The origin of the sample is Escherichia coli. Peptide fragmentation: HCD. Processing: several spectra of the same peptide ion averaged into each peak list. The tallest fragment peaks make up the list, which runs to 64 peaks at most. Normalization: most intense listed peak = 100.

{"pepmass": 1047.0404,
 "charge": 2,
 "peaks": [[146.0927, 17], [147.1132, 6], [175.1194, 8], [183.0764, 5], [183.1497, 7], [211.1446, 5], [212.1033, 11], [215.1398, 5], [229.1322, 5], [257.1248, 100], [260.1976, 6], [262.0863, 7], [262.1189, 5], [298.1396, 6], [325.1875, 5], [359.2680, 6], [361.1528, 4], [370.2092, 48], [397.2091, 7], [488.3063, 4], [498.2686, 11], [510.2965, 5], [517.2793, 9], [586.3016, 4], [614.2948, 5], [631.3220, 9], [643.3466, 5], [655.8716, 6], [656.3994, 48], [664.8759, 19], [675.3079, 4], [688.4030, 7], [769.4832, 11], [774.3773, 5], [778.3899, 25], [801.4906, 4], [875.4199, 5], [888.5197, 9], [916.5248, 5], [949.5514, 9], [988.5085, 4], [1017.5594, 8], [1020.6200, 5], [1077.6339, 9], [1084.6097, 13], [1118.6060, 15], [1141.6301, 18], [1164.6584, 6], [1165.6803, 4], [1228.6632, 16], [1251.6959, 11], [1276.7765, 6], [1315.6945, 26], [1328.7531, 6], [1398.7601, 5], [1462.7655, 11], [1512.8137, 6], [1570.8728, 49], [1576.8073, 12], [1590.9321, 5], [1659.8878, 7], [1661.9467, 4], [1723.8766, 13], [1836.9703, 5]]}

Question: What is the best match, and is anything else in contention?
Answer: {"(+57.02)-AQIFNFSSGPAM(+15.99)LPAEVLK": "99%"}

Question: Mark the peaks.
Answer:
- 147.11: y1
- 260.20: y2
- 359.27: y3
- 488.31: y4
- 656.40: y6
- 769.48: y7
- 916.52: y8
- 1084.61: y10
- 1141.63: y11
- 1228.66: y12
- 1315.69: y13
- 1462.77: y14
- 1576.81: y15
- 1723.88: y16
- 1836.97: y17
- 257.12: b2
- 370.21: b3
- 517.28: b4
- 631.32: b5
- 778.39: b6
- 1020.62: y10-CH4SO
- 1077.63: y11-CH4SO
- 1164.66: y12-CH4SO
- 1251.70: y13-CH4SO
- 1398.76: y14-CH4SO
- 1512.81: y15-CH4SO
- 1659.89: y16-CH4SO
- 614.29: b5-NH3
- 229.13: a2
- 183.15: internal LP-CO
- 211.14: internal LP
- 262.12: internal FN
- 298.14: internal PAE
- 397.21: internal PAEV
- 510.30: internal PAEVL
- 1165.68: y12-CH4SO isotope

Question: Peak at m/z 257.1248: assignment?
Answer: The signal at m/z 257.1248 is annotated b2: the first 2 residues (AQ), charge 1+.

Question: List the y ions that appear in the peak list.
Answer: y1, y2, y3, y4, y6, y7, y8, y10, y11, y12, y13, y14, y15, y16 and y17.

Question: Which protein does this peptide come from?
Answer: Phosphoserine aminotransferase (serC, P23721), residues 2 to 20.